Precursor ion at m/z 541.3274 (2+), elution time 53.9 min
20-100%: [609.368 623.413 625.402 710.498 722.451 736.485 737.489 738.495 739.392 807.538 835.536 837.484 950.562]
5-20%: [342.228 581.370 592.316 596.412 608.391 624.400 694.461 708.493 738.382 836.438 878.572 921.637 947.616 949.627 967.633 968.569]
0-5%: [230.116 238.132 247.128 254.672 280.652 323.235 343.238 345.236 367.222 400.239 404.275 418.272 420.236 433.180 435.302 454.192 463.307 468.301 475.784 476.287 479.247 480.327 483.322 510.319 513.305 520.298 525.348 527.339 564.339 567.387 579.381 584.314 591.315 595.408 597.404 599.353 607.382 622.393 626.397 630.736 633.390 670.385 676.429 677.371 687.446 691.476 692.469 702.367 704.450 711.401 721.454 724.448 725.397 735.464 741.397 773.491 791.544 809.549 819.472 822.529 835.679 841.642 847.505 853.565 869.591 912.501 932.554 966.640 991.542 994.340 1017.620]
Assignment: LPRLEILDL - high
Modifications: none
Elemental formula: C50H88N12O14
Mass error: -13.0 ppm
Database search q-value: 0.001
Protein: Toll-like receptor 8 (TLR8, Q9NR97)
Precursor neutral mass: 1080.640 Da
Order taken from the database: P2-L4
Fragment matches:
722.451,b6
835.536,b7
950.562,b8
609.368,b5
807.538,a7
968.569,y8
694.461,a6
581.370,a5
932.554,b8-H2O
418.272,b7++
475.784,b8++
480.327,b4
247.128,y2

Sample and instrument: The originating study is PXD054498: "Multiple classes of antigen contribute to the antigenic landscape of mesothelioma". Organism(s): Homo sapiens. The sample: material: pleural effusion cells; clinical group: epithelioid malignant pleural mesothelioma; extract: HLA class I peptides (W6/32 immunoprecipitation). The analysis was done without digesting the sample with a protease. Analysis was carried out on Bruker Daltonics timsTOF series.